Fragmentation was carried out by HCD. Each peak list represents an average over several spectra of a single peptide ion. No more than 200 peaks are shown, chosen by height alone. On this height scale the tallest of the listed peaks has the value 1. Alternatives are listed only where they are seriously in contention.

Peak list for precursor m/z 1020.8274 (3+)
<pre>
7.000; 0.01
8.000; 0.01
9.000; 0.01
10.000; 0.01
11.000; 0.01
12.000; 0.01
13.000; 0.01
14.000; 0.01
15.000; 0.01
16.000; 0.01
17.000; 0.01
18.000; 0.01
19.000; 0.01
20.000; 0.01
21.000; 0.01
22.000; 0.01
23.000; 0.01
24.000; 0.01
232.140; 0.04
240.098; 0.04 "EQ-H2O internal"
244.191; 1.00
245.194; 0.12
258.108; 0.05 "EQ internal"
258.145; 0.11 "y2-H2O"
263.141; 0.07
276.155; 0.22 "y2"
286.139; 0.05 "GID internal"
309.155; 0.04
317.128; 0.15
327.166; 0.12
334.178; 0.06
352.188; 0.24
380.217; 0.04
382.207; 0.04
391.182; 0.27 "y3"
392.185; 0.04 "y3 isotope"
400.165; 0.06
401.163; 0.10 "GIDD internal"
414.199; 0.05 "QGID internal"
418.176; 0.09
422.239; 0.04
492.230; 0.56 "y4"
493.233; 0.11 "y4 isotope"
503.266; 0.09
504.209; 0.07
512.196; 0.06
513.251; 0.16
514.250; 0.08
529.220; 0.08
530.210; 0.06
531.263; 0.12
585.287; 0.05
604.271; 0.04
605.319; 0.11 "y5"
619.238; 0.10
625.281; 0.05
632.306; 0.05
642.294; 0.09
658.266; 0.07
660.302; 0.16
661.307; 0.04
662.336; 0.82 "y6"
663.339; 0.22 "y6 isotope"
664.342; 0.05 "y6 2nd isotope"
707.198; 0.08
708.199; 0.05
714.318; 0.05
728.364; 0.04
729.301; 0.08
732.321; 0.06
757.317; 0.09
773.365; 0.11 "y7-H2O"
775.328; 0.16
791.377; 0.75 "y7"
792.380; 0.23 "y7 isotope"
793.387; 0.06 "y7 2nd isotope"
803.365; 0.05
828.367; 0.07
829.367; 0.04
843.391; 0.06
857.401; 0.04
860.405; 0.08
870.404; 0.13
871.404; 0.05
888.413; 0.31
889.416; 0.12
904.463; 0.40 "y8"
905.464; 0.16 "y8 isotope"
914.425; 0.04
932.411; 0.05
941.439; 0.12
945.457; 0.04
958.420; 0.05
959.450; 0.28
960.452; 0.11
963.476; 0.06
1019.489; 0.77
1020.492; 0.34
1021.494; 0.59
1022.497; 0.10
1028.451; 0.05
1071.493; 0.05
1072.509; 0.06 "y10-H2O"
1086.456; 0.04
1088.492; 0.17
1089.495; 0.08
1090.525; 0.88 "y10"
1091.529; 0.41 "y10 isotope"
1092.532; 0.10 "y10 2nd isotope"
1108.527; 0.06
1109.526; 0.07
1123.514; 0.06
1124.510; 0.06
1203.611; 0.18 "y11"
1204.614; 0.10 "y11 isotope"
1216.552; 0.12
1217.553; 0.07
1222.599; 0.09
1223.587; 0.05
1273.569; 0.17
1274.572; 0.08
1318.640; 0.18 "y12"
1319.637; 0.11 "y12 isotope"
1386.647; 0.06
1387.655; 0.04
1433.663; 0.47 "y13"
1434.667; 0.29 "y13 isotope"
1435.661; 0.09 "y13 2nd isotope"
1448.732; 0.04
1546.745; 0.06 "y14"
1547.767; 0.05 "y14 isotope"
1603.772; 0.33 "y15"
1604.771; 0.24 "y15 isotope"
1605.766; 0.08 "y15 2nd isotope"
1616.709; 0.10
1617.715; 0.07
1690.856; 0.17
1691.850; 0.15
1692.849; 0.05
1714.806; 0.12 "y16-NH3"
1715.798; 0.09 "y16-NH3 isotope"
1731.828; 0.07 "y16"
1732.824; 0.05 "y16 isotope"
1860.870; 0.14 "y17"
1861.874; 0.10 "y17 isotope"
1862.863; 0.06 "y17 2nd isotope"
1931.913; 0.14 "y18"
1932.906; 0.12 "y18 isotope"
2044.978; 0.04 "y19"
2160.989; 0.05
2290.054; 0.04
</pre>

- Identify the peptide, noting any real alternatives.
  {"AARGVCTLEDLAEQGIDDLADIEGLTDEK": "99%"}

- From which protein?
  Transcription termination/antitermination protein NusA (nusA, P0AFF6), residues 449 to 477.

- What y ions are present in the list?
  y2, y3, y4, y5, y6, y7, y8, y10, y11, y12, y13, y14, y15, y16, y17, y18 and y19.

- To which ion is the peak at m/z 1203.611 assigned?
  The ion y11 gives the peak at m/z 1203.611; it corresponds to the last 11 residues (LADIEGLTDEK), charge 1+.